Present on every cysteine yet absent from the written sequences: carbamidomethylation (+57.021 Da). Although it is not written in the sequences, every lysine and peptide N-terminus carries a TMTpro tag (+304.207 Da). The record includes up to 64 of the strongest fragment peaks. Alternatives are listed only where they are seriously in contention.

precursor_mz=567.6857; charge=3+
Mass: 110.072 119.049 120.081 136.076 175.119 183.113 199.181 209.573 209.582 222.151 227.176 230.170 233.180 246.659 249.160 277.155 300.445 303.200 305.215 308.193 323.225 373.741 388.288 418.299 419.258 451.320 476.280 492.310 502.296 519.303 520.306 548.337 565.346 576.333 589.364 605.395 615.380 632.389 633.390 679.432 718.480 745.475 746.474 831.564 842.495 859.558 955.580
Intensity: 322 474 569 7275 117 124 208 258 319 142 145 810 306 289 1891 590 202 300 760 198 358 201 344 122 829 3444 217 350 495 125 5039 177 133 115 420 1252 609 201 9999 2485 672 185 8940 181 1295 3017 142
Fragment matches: 136.076 is imm Y, 199.181 is internal LI-CO, 227.176 is internal LI, 249.160 is internal IY-CO, 277.155 is internal IY, 305.215 is intact tag, 419.258 is b1, 451.320 is y1, 492.310 is a2, 502.296 is b2-H2O, 520.306 is b2, 548.337 is y2-H2O, 605.395 is a3, 615.380 is b3-H2O, 633.390 is b3, 679.432 is y3, 718.480 is a4, 746.474 is b4, 831.564 is a5, 842.495 is y4, 859.558 is b5, 955.580 is y5
Peptide candidates:
1) NTLIIYLDK (prob. 0.99)
Modified residues: only the fixed ones | Calculated mass: 1700.0370 Da | Precursor mass error: -1.0 ppm | Explained intensity: 88% | Bonds covered: 7 of 8 | Observed mass: 1700.035 Da

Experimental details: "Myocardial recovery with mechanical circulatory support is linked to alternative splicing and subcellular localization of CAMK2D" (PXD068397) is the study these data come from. The sample was sourced from Homo sapiens. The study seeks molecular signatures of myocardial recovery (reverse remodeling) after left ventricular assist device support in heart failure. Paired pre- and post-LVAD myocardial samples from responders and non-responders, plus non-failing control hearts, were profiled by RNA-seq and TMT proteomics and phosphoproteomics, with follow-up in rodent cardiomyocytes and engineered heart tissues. The digesting enzyme was trypsin. Note that the instrument was Q Exactive HF-X. Processing: isotope clusters collapsed and converted to charge 1; other peaks left as measured.